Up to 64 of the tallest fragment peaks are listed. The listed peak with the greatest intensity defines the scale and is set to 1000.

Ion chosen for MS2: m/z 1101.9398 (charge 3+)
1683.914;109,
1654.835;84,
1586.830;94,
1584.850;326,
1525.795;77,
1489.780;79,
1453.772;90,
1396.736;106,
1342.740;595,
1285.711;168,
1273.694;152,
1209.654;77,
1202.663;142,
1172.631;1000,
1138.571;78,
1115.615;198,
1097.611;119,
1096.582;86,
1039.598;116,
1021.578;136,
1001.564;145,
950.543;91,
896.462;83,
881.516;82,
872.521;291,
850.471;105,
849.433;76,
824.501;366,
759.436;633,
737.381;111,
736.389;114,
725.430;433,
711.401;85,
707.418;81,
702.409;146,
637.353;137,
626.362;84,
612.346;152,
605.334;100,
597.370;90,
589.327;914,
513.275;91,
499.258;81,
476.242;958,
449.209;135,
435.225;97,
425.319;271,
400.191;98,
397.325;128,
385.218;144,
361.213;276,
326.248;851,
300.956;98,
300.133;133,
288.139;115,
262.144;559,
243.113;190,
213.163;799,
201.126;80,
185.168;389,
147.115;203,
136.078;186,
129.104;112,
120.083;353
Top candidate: VILVGDGAVGSAYAFSLVNQGIGNELGIIDVDK
Posterior probability: 99%
Modifications: none
Elemental formula: C148H239N37O48
Calculated monoisotopic mass: 3302.7398 Da
Precursor error: +17.5 ppm
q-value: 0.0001
Source protein: L-lactate dehydrogenase (ldh, A0A2X0QQL6)
Position in protein: 11-43
Taxon: Brochothrix thermosphacta
Observed mass: 3302.798 Da
Order taken from the database: V1-I2, G5-D6, G7-A8, S11-A12, F15-L17, N19-Q20
Annotated peaks:
1683.914;109 "y16",
1654.835;84 "?",
1586.830;94 "?",
1584.850;326 "y15",
1525.795;77 "?",
1489.780;79 "y30++",
1453.772;90 "y14-NH3",
1396.736;106 "?",
1342.740;595 "y13",
1285.711;168 "y12",
1273.694;152 "b14",
1209.654;77 "?",
1202.663;142 "b13",
1172.631;1000 "y11",
1138.571;78 "?",
1115.615;198 "y10",
1097.611;119 "?",
1096.582;86 "?",
1039.598;116 "b12",
1021.578;136 "b12-H2O",
1001.564;145 "y9",
950.543;91 "b11-H2O",
896.462;83 "?",
881.516;82 "b10",
872.521;291 "y8",
850.471;105 "?",
849.433;76 "?",
824.501;366 "b9",
759.436;633 "y7",
737.381;111 "?",
736.389;114 "?",
725.430;433 "b8",
711.401;85 "?",
707.418;81 "b8-H2O",
702.409;146 "y6",
637.353;137 "?",
626.362;84 "?",
612.346;152 "?",
605.334;100 "?",
597.370;90 "b6",
589.327;914 "y5",
513.275;91 "?",
499.258;81 "?",
476.242;958 "y4",
449.209;135 "?",
435.225;97 "?",
425.319;271 "b4",
400.191;98 "?",
397.325;128 "a4",
385.218;144 "?",
361.213;276 "y3",
326.248;851 "b3",
300.956;98 "?",
300.133;133 "int. NQG",
288.139;115 "?",
262.144;559 "y2",
243.113;190 "int. NQ",
213.163;799 "b2",
201.126;80 "int. SL",
185.168;389 "a2",
147.115;203 "y1",
136.078;186 "imm(Y)",
129.104;112 "y1-H2O",
120.083;353 "imm(F)"

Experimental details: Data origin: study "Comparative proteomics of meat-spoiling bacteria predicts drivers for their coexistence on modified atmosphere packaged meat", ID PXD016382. Experimental condition: material: bacterial cells; medium: meat simulation medium; time: exponential growth phase. The digesting enzyme was trypsin. Instrument and fragmentation method: Q Exactive HF-X, HCD.